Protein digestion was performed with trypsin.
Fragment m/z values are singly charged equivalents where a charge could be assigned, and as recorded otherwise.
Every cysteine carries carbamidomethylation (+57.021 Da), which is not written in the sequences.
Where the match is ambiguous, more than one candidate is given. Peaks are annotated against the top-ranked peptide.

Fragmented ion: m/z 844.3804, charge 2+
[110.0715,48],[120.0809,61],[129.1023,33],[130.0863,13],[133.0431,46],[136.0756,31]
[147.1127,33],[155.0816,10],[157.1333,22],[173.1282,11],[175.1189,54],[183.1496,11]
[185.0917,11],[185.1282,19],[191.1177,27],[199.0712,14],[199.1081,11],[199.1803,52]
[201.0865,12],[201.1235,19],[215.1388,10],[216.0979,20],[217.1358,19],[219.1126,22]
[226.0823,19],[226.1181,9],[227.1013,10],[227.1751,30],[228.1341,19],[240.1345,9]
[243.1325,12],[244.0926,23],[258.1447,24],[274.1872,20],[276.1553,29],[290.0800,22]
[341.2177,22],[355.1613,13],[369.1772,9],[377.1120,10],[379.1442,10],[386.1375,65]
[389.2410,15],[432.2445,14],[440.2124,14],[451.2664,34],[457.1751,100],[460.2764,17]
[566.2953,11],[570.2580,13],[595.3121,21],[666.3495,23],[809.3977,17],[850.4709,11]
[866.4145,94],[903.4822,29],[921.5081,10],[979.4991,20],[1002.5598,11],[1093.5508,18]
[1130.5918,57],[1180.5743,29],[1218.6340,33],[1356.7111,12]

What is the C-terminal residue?
Arginine, symbol R.

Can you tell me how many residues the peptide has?
Its length is 14 residues.

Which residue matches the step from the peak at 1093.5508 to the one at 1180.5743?
The interval measures 87.0235 and matches serine (S), residue mass 87.0320.

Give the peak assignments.
175.1189 y1 +R
451.2664 y3 +YL
566.2953 y4 +D
809.3977 y6 +GW
866.4145 y7 +G
979.4991 y8 +I
1093.5508 y9 +N
1180.5743 y10 +S
219.1126 b2 +AF
379.1442 b3 +C
191.1177 a2
228.1341 int. IGG
377.1120 int. CES
120.0809 Imm-F
133.0431 Imm-C(cam)
136.0756 Imm-Y

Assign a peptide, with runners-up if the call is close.
AFCESNIGGWDYLR 0.99

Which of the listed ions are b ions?
b2 and b3.

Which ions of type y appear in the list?
y1, y3, y4, y6, y7, y8, y9 and y10.